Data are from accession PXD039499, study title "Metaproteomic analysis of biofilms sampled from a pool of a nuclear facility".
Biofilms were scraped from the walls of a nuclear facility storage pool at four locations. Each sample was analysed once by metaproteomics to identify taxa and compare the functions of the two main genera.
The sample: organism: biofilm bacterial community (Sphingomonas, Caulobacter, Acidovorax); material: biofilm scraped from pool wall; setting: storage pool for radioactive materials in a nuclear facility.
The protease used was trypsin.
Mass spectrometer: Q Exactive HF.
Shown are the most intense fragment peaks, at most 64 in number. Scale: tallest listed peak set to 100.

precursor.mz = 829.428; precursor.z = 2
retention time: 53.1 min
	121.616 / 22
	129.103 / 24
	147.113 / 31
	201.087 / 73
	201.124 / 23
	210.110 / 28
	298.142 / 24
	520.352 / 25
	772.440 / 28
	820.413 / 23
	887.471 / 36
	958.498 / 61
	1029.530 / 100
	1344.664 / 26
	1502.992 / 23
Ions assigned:
m/z 129.103: y1-H2O
m/z 147.113: y1
m/z 201.087: b2
m/z 201.124: internal SL
m/z 520.352: y4
m/z 772.440: y6
m/z 820.413: precursor-H2O++
m/z 887.471: y7
m/z 958.498: y8
m/z 1029.530: y9
m/z 1344.664: y12
Sequence: EALDSLAADHDFLLK (high)
Elemental formula: C74H116N18O25
Theoretical neutral mass: 1656.8359 Da
Intensity explained: 82%
Bond coverage: 8 of 14
Precursor neutral mass: 1656.841 Da
Order not shown by the fragments: E1-A2, D4-L6, H10-D11, F12-L14